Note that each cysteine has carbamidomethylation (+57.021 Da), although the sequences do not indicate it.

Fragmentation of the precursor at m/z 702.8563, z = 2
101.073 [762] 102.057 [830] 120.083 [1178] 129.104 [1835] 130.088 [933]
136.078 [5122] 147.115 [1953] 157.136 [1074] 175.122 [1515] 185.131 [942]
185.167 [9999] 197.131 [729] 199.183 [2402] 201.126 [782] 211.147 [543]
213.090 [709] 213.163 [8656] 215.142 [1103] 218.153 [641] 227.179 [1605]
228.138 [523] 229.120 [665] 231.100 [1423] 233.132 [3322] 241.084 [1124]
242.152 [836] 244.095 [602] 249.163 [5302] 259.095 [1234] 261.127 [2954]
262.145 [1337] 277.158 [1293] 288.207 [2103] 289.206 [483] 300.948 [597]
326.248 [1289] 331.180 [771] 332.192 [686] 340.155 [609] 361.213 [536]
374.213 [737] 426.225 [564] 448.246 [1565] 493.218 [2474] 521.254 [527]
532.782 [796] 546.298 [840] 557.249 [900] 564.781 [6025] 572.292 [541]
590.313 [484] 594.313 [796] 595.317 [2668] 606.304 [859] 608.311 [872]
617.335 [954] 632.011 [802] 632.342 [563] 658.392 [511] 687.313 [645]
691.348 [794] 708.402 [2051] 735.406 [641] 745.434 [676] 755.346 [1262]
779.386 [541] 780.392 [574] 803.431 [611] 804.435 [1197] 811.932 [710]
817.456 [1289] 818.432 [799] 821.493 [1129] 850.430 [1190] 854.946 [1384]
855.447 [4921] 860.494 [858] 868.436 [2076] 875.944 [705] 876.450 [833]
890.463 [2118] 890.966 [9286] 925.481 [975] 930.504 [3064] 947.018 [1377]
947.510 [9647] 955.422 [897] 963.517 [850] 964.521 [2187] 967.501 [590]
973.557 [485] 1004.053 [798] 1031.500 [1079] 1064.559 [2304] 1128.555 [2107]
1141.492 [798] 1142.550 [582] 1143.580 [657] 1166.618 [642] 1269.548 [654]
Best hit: IYPYLM(ox)FENAK
Assignment confidence: secure
Also possible: none
Mods: oxidation on M6
Elemental formula: C67H97N13O18S
Theoretical neutral mass: 1403.6795 Da
Precursor error: +13.2 ppm
Share of listed intensity explained: 26%
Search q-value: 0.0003
Precursor neutral mass: 1403.698 Da
Order not shown by the fragments: I1-Y2, F7-N9
Peak annotations: 102.06 -> Imm-E; 120.08 -> Imm-F; 129.10 -> y1-H2O; 130.09 -> y1-NH3; 136.08 -> Imm-Y; 147.12 -> y1; 201.13 -> y2-NH3; 218.15 -> y2; 249.16 -> a2; 277.16 -> b2; 374.21 -> b3; 521.25 -> int. PYLM(ox); 532.78 -> y9-CH4SO²⁺; 564.78 -> y9²⁺; 608.31 -> y5; 691.35 -> y6-CH4SO; 755.35 -> y6; 779.39 -> b6-H2O; 804.44 -> y7-CH4SO; 850.43 -> y7-H2O; 868.44 -> y7; 967.50 -> y8-CH4SO; 1031.50 -> y8; 1064.56 -> y9-CH4SO; 1128.56 -> y9

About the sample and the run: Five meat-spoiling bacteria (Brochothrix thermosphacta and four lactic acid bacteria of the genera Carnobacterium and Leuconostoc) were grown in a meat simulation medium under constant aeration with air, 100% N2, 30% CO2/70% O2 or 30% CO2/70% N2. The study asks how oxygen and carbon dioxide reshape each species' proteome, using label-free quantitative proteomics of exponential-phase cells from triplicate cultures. Sample conditions: material: bacterial cells; medium: meat simulation medium; time: exponential growth phase. The proteins underwent trypsin digestion. Data were collected with HCD fragmentation on Q Exactive HF-X.